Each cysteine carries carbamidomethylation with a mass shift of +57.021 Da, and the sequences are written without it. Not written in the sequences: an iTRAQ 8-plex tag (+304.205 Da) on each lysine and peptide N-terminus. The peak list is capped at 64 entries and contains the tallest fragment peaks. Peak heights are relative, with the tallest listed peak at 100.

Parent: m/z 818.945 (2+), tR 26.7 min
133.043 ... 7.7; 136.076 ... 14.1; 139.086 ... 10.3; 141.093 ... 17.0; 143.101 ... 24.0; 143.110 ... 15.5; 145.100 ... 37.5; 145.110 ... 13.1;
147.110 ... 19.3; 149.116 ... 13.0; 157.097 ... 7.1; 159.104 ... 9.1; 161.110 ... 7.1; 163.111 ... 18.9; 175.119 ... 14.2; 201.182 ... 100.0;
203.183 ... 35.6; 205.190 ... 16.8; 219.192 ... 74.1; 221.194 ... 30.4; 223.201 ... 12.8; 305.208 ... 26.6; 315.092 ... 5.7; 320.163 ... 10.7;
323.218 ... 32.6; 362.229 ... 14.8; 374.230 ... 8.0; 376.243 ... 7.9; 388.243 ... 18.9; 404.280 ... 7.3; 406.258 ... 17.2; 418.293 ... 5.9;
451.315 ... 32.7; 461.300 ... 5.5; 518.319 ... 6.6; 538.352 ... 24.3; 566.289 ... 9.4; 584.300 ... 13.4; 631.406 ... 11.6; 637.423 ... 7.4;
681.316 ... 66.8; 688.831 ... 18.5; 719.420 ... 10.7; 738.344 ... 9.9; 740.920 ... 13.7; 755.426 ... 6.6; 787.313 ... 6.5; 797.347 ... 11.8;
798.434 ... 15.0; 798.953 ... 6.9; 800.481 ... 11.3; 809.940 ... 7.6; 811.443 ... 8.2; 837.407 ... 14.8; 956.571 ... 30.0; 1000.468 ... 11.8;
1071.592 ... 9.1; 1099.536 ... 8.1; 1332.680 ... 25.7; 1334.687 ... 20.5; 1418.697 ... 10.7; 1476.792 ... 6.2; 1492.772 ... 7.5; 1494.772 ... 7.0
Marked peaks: 451.315 [y1+ +K], 538.352 [y2+ +S], 637.423 [y3+ +V], 800.481 [y4+ +Y], 956.571 [y6+ +GV], 1071.592 [y7+ +N(deam)], 406.258 [b1+ +T], 566.289 [b2+ +C], 681.316 [b3+ +N(deam)], 738.344 [b4+ +G], 837.407 [b5+ +V], 1000.468 [b6+ +Y], 1099.536 [b7+ +V], 809.940 [p-H2O++], 320.163 [internal-GVY], 133.043 [C(cam) immonium], 136.076 [Y immonium]
Proposed peptide: TCN(deam)GVYVSK (99%)
Elemental formula: C57[13C]14H117N17[15N]2O22S; Intensity explained: 26%; Backbone bonds with an ion: 8 of 8; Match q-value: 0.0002

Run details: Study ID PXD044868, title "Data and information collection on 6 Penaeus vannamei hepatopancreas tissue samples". The analysed material came from Penaeus vannamei. Conditions of this sample: material: hepatopancreas; treatment: white spot syndrome virus infection; time: 12 h post infection. Digestion was done with trypsin. For these measurements the instrument was Q Exactive HF.